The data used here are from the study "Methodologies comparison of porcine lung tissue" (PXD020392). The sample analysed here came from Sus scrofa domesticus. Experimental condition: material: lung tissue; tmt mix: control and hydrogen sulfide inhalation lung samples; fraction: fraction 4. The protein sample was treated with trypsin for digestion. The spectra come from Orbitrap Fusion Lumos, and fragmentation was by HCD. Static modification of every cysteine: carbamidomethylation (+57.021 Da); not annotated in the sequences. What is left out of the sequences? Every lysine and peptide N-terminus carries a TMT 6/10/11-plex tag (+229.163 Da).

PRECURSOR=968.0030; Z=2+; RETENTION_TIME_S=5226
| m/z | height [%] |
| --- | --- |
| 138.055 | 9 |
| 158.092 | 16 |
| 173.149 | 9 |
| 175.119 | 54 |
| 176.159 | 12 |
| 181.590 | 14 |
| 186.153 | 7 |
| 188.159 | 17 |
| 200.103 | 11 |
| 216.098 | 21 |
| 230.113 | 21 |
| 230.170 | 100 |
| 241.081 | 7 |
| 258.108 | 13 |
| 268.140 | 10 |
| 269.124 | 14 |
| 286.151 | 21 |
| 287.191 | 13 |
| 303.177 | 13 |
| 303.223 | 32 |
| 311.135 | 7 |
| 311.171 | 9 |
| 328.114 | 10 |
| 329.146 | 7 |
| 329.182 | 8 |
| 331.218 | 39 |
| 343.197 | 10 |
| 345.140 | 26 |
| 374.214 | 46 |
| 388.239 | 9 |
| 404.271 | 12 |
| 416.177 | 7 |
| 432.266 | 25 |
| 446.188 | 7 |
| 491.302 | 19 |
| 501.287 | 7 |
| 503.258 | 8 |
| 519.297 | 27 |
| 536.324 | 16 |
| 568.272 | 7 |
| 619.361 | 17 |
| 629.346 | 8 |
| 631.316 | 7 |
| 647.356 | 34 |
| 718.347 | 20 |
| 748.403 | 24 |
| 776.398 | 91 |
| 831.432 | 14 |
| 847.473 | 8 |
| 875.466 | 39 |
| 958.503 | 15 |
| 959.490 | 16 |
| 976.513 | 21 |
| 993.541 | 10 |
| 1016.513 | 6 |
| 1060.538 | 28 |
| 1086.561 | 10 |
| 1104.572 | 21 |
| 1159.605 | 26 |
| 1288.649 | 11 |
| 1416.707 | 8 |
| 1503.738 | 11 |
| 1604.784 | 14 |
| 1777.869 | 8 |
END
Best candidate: TTSQEVTQISQEAQR
Estimated confidence: 99%
Monoisotopic mass: 1933.9908 Da
Mass error: +0.3 ppm
Share of listed intensity explained: 85%
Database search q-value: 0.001
Order not fixed by the main ion series: none
Marked peaks:
| m/z | ion |
|---|---|
| 230.170 | intact tag |
| 776.398 | b_5+ |
| 175.119 | y_1+ |
| 374.214 | y_3+ |
| 331.218 | b_1+ |
| 875.466 | b_6+ |
| 647.356 | b_4+ |
| 303.223 | a_1+ |
| 1060.538 | y_9+ |
| 519.297 | b_3+ |
| 1159.605 | y_10+ |
| 345.140 | SQE internal |
| 432.266 | b_2+ |
| 748.403 | a_5+ |
| 976.513 | b_7+ |
| 1104.572 | b_8+ |
| 230.113 | TQ internal |
| 286.151 | y_2-NH3+ |
| 216.098 | SQ internal |
| 718.347 | y_6+ |
| 491.302 | a_3+ |
| 619.361 | a_4+ |
| 959.490 | y_8+ |
| 158.092 | y_1-NH3+ |
| 958.503 | b_7-H2O+ |
| 831.432 | y_7+ |
| 1604.784 | y_14+ |
| 258.108 | QE internal |
| 303.177 | y_2+ |
| 404.271 | a_2+ |
| 1288.649 | y_11+ |
| 1503.738 | y_13+ |
| 200.103 | AQ internal |
| 1086.561 | b_8-H2O+ |
| 343.197 | TQI internal |
| 311.171 | VTQ-H2O internal |
| 1416.707 | y_12+ |
| 629.346 | b_4-H2O+ |
| 847.473 | a_6+ |
| 329.182 | VTQ internal |
| 503.258 | y_4+ |
| 311.135 | QEA-H2O internal |
| 329.146 | QEA internal |
| 631.316 | y_5+ |
| 446.188 | TSQE internal |
| 501.287 | b_3-H2O+ |
| 416.177 | SQEA internal |